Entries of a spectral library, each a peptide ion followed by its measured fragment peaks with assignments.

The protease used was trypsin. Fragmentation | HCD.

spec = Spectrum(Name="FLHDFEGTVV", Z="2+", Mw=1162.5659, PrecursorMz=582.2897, mzs=[102.055,110.071,118.086,120.081,122.048,132.859,136.075,141.066,150.068,156.077,159.078,171.150,173.129,175.119,191.118,191.279,192.667,217.155,227.268,227.284,233.165,251.151,253.094,366.177,370.671,381.185,395.179,398.218,400.161,451.213,465.210,471.252,500.743,513.246,529.203,586.229,632.320,660.315,669.266,687.277,701.392,746.933,789.357,790.433,800.360,846.379,903.405,911.400,919.432,929.416,947.423,1119.788], intensities=[8,72,63,64,8,8,14,10,7,9,8,9,10,14,9,8,8,40,40,41,20,10,51,8,12,16,10,36,16,9,12,7,9,52,16,7,14,50,39,10,13,8,44,10,10,29,10,9,19,100,41,9], assignment=["imm. E","imm. H","y(1)","imm. F","","","","int GT-18","","","int GT","","","","","","","y(2)","","","a(2)","int LH","int HD","int LHD","","","b(6)^2","b(3)","int HDF","","b(8)-18^2","","","b(4)","int HDFE","","a(5)","b(5)","","","","","b(6)","","","b(7)","","","a(8)","b(8)-18","b(8)",""])
Posterior probability: 0.99